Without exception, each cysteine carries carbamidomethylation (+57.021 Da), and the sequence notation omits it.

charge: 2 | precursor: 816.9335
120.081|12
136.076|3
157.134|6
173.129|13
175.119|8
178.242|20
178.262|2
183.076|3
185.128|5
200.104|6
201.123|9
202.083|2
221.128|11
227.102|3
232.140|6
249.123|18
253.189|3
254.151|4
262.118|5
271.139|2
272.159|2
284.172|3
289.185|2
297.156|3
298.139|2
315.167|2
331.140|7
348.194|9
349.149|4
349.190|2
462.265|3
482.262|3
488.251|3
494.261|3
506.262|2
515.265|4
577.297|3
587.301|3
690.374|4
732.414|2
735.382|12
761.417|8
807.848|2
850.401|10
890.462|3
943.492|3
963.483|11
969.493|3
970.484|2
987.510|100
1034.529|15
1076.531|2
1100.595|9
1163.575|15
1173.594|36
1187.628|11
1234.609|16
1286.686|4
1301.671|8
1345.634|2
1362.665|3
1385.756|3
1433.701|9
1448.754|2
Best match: ALFNSLPEALATTER 99%
Mods: none; Formula: C72H117N19O24; Explained intensity: 47%; Bond coverage: 11 of 14; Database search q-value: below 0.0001; Neutral mass: 1631.852 Da; Order not fixed by the main ion series: A1-L2, T12-E14
Peak annotations:
987.510	y9
120.081	immonium F
1187.628	y11
1100.595	y10
175.119	y1
761.417	y7
1301.671	y12
331.140	internal-FNS-H2O
157.134	a2
185.128	b2
262.118	internal-FN
515.265	b5-H2O
349.149	internal-FNS
690.374	y6
577.297	y5
969.493	y9-H2O
890.462	y8
227.102	internal-PE
943.492	b9
494.261	y9 2+
297.156	internal-NSL-H2O
482.262	internal-PEALA
488.251	y4-H2O
506.262	y4
970.484	y9-NH3
1448.754	y13
202.083	internal-NS
315.167	internal-NSL
298.139	internal-PEA
Looks chimeric with: TVAQAEALDSWLSSR (2+, m/z 817.41): b2 201.123, b3 272.159, y4 462.265, y6 735.382, y7 850.401, y9 1034.529, y10 1163.575, y11 1234.609, y12 1362.665, y13 1433.701

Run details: Source species: Moorella thermoacetica ATCC 39073. Proteins extracted with 1% SDS and 8 M urea, sonicated, trypsin digested, C18 spin column cleanup; EASY-nano-LC 1200 coupled to Orbitrap Fusion Lumos, DDA, label-free. The sample: strain: ATCC 39073. enzyme=trypsin. Instrument: Orbitrap Fusion Lumos (fragmentation by HCD).